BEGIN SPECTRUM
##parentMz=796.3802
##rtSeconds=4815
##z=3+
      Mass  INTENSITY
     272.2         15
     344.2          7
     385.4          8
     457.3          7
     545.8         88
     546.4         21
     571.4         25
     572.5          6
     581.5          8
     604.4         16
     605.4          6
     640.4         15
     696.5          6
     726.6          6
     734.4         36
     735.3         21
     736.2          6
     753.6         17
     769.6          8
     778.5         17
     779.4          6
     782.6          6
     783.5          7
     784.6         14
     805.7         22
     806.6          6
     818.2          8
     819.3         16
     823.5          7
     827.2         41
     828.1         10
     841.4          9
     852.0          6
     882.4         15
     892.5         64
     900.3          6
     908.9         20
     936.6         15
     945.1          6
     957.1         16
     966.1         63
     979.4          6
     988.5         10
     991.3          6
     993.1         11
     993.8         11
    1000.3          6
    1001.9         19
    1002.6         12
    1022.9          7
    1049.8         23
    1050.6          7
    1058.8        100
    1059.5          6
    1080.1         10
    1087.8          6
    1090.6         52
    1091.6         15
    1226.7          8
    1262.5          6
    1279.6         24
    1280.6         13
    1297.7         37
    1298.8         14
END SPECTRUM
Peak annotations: y2 +PR = 272.2, y3 +L = 385.4, y4 +W = 571.4, y5 +Y = 734.4, y7 +MA = 936.6, y9 +PG = 1090.6, y9²⁺ = 545.8, y10²⁺ +A = 581.5, y12²⁺ +ET = 696.5, y13²⁺ +N = 753.6, y15²⁺ +MF = 892.5, y16²⁺ +F = 966.1, y18²⁺ +DL = 1080.1, b3 +DLD = 344.2, b4 +L = 457.3, b5 +F = 604.4, b7 +MF = 882.4, b10 +NET = 1226.7, b11 +A = 1297.7, b13²⁺ +PG = 726.6, b16²⁺ +MAY = 908.9, b17²⁺ +W = 1001.9, b18²⁺ +L = 1058.8, y16-H2O²⁺ = 957.1, b8-NH3 = 979.4, b11-H2O = 1279.6, b11-H2O²⁺ = 640.4, b17-H2O²⁺ = 993.1, b18-H2O²⁺ = 1049.8, y14²⁺ or b15²⁺ = 827.2, y4+i = 572.5, b5+i = 605.4, y9+i = 1091.6, b11-H2O+i = 1280.6, b11+i = 1298.8
Best candidate: DLDLFMFNETAPGMAYWLPR (prob. 99%)
Precursor error: +2.6 ppm
From protein: Threonine--tRNA ligase (thrS, A0A1M6AUL9)
Residues: 191-210
Precursor neutral mass: 2386.119 Da

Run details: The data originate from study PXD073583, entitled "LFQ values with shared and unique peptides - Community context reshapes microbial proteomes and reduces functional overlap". Cell pellets sonicated, proteins separated by SDS-PAGE with in-gel digestion, or S-Trap plus basic pH reversed-phase fractionation for pairwise pellets; supernatants enriched with StrataClean beads then gel. C18 nanoLC, CID data-dependent MS/MS on LTQ Orbitrap, Velos Pro or Elite. Sample conditions: medium: YCFA medium. Digestion enzyme: trypsin. Fragment ions were generated by CID. Low-resolution MS/MS; allow 0.5 m/z on fragment masses.